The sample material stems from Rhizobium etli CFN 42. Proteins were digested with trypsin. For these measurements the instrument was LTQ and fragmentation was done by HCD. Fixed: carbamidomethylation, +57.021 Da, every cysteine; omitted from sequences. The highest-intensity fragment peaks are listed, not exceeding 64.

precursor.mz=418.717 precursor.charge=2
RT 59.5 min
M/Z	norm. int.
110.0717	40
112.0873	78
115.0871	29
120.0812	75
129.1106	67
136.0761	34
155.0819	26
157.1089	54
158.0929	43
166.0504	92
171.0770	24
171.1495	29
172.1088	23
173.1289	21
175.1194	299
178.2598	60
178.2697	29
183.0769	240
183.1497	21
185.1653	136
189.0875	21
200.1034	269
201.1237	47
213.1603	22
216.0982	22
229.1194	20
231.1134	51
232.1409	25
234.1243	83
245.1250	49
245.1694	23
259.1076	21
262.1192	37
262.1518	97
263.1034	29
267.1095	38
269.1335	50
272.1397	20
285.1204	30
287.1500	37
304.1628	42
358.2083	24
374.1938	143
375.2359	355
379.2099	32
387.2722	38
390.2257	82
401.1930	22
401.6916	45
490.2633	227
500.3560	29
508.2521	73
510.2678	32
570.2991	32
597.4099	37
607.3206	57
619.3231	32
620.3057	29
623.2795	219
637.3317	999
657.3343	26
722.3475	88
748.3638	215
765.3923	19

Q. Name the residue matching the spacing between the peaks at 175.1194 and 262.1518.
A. A gap of 87.0324 fits serine (S), residue mass 87.0320.

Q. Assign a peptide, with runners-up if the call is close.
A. AQFDLSR (0.99)

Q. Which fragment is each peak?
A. 175.1194 is y1; 262.1518 is y2; 375.2359 is y3; 490.2633 is y4; 637.3317 is y5; 765.3923 is y6; 200.1034 is b2; 157.1089 is y1-H2O; 158.0929 is y1-NH3; 245.1250 is y2-NH3; 358.2083 is y3-NH3; 619.3231 is y5-H2O; 620.3057 is y5-NH3; 748.3638 is y6-NH3; 374.1938 is y6-H2O++; 183.0769 is b2-NH3; 172.1088 is a2; 173.1289 is internal LS-CO; 201.1237 is internal LS; 229.1194 is internal DL; 263.1034 is internal FD; 112.0873 is Imm-R-NH3; 120.0812 is Imm-F

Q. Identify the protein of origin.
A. Probable oxidoreductase protein (RHE_CH03117, Q2K5K3), residues 273 to 279.

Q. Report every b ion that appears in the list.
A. b2.

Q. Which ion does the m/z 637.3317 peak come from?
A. The peak at m/z 637.3317 is assigned to y5, which represents the last 5 residues (FDLSR), charge 1+.

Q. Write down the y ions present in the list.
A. y1, y2, y3, y4, y5 and y6.